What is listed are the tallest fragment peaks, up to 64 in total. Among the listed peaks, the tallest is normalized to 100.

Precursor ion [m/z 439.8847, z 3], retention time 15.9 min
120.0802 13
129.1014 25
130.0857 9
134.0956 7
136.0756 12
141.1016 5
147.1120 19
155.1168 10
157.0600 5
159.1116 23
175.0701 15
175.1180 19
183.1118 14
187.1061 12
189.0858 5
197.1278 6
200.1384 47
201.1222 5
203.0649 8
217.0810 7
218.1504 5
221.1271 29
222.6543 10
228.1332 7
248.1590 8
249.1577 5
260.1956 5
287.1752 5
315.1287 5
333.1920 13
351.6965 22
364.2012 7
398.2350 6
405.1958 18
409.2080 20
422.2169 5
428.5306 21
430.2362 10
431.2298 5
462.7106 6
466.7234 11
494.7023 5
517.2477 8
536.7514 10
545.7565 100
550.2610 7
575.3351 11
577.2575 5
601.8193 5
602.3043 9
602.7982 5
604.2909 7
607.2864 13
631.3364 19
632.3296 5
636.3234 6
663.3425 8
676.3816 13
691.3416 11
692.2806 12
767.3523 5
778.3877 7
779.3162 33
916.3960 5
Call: NLGTDDEEIRR (0.99)
PTMs: none
Calculated mass: 1316.6321 Da
Protein: CCDC22 N-terminal domain-containing protein (CELE_R08E3.3, Q7JP60)
Residues: 322-332
Observed mass: 1316.632 Da
Order taken from the database: I9-R10
Interpreted peaks: 175.12 [y1], 200.14 [a2], 222.65 [y3(2+)], 228.13 [b2], 287.18 [y4(2+)], 351.70 [y5(2+)], 409.21 [y6(2+)], 466.72 [y7(2+)], 517.25 [y8(2+)], 536.75 [y9-H2O(2+)], 545.76 [y9(2+)], 602.30 [y10(2+)]

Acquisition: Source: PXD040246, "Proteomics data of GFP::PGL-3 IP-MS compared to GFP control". The sample material stems from Caenorhabditis elegans. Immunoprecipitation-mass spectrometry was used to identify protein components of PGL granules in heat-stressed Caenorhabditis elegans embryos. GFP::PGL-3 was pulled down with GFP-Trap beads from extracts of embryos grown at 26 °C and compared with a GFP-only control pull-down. Embryo extracts incubated with GFP-Trap beads, washed, boiled in SDS buffer, SDS-PAGE and in-gel digestion; nanoLC (C18, 73-min gradient) on Orbitrap Exploris 480 with FAIMS Pro (CV -45/-65), DDA, label-free quantification. The proteins had been digested by trypsin. Fragmentation: HCD; instrument: Orbitrap Exploris 480.